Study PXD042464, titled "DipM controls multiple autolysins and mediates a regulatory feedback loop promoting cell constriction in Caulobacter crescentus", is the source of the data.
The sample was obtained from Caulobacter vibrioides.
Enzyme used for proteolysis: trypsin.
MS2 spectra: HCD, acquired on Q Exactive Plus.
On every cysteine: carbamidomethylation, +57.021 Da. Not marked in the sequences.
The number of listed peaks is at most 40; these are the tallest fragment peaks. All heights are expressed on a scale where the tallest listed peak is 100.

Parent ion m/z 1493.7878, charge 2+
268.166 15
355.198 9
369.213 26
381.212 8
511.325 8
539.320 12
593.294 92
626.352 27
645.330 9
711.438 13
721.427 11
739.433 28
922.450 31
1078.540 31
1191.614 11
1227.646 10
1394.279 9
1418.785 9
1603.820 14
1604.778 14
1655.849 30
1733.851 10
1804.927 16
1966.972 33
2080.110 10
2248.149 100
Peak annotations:
y3: 381.21
y5: 593.29
y8: 922.45
y10: 1078.54
y11: 1191.61
y16: 1603.82
y19: 1966.97
y22: 2248.15
b4: 369.21
b7: 626.35
b8: 739.43
b8-H2O: 721.43
a8: 711.44
PAV internal: 268.17
SPAV internal: 355.20
PAVTGL internal: 539.32
Rank 1: LSPAVTGLPAIYAEGQGGLLGVTLDPDYAK (90%)
Error: -3.0 ppm; Intensity explained: 79%; Bonds covered: 10 of 29; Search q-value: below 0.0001; Species: Caulobacter vibrioides; Measured neutral mass: 2985.561 Da; Order not shown by the fragments: L1-A4, V5-G7, P9-I11, Y12-E14, G15-L19, G21-V22, T23-D25, P26-D27, Y28-K30